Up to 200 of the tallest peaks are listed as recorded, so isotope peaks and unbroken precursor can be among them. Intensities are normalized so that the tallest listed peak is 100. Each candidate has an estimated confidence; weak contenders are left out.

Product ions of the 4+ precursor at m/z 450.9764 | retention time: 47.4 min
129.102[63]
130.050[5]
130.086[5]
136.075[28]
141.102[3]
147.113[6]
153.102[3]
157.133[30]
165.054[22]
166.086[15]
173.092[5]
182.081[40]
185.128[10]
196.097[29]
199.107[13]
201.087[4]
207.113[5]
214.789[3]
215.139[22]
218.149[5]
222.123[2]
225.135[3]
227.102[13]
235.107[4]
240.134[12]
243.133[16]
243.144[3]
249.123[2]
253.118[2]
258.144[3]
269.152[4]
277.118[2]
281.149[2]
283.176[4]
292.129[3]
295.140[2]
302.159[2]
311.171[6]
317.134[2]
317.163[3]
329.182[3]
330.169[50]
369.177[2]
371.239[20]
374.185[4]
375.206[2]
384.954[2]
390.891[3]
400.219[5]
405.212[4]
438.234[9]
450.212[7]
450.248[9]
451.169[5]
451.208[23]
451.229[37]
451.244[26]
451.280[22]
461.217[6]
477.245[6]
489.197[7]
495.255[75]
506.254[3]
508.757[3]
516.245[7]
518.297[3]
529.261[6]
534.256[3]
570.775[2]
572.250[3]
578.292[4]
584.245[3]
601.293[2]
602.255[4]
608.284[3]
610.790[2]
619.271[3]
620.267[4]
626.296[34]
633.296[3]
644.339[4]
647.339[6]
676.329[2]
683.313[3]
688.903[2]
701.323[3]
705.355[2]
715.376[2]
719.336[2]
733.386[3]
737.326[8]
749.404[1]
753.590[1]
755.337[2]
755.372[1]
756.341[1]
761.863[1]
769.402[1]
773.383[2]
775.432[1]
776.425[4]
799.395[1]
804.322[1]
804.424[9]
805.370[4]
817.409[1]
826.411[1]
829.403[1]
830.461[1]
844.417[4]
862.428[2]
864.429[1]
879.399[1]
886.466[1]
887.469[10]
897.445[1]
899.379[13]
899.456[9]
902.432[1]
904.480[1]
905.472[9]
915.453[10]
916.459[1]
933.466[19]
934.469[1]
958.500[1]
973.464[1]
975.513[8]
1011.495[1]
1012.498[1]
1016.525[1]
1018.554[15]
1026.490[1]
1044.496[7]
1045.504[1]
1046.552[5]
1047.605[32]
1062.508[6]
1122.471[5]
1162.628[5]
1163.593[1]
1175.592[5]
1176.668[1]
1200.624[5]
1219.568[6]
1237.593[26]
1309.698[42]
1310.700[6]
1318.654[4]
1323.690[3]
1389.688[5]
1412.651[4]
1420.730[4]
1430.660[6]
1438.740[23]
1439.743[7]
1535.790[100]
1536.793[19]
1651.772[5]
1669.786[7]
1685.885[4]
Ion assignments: y1 +F 166.086; y2 +S 253.118; y4 +KG 438.234; y5 +G 495.255; y6 +M 626.296; y7 +E 755.337; y13 1430.660; b2 +IE 243.133; b4 +KF 518.297; b5 +E 647.339; b6 +K 775.432; b7 +E 904.480; b8 +A 975.513; b9 +A 1046.552; b10 +E 1175.592; y2-H2O 235.107; y3-H2O 292.129; y5-H2O 477.245; y6-H2O 608.284; y7-H2O 737.326; y9-H2O 879.399; y12-H2O++ 633.296; y13-H2O 1412.651; y15-H2O 1669.786; b7-H2O 886.466; a2 215.139; a9 1018.554; internal GKG 243.144; internal KEA-H2O 311.171; internal MGK 317.163; internal KEA 329.182; internal MGKG 374.185; internal KEAA 400.219; internal EKF 405.212; internal EKFE 534.256; y7 isotope 756.341
Assignment: IEKFEKEAAEMGKGSF (99%)
Elemental formula: C80H125N19O26S
Explained intensity: 22%
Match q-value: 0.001
Residues whose order the peaks leave open: I1-E2, K13-G14

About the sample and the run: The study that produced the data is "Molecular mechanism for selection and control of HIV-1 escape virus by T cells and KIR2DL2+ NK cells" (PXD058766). Organisms in this study: Homo sapiens and Human immunodeficiency virus 1. Experimental condition: strain: CD4.221-C*12:02; material: B lymphoblastoid cells; treatment: HIV-1 NL4-3 infection; genotype: virus wild type; time: 3 days post infection; extract: HLA class I peptides (W6/32 immunoprecipitation); fraction: odd fraction pool. The analysis was done without digesting the sample with a protease. Instrument: Q Exactive HF.